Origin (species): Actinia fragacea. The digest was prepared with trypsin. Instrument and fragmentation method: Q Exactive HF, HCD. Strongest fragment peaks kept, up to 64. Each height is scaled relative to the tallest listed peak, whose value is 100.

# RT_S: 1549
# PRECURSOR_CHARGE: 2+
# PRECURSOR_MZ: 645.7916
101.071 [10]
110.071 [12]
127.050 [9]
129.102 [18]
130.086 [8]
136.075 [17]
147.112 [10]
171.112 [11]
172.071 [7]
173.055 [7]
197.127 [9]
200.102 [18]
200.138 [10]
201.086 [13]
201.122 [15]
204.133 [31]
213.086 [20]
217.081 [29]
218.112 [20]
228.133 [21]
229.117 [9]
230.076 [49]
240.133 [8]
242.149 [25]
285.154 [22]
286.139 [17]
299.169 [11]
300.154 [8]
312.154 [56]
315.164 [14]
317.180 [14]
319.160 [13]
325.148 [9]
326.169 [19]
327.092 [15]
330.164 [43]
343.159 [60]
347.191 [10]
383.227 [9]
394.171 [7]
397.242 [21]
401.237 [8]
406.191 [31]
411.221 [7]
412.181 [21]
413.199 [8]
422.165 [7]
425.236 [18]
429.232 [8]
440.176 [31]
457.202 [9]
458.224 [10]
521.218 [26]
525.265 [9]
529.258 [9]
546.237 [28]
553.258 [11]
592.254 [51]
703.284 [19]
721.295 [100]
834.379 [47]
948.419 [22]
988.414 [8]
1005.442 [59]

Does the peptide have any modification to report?
No, there is none to report.

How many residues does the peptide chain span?
Residues: 13.

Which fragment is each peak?
y1 at 147.112, y2 at 204.133, y3 at 319.160, y4 at 406.191, y5 at 521.218, y6 at 592.254, y7 at 721.295, y8 at 834.379, y9 at 948.419, y10 at 1005.442, b2 at 173.055, b3 at 286.139, b4 at 343.159, b5 at 457.202, y1-H2O at 129.102, y1-NH3 at 130.086, y7-H2O at 703.284, y10-NH3 at 988.414, b4-H2O at 325.148, b5-NH3 at 440.176, b6-NH3 at 553.258, a4 at 315.164, internal-LG at 171.112, internal-GN at 172.071, internal-NI-CO at 200.138, internal-EA at 201.086, internal-DL-CO at 201.122, internal-NI at 228.133, internal-DL at 229.117, internal-LGN at 285.154

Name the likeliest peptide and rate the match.
* GDLGNIEADSDGK, 99%

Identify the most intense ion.
m/z 721.295 corresponds to y7, i.e. the last 7 residues (EADSDGK), charge 1+.

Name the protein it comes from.
Superoxide dismutase [Cu-Zn] (LOC116305290, A0A6P8IZ04, Actinia tenebrosa), residues 81 to 93.

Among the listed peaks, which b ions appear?
b2, b3, b4 and b5.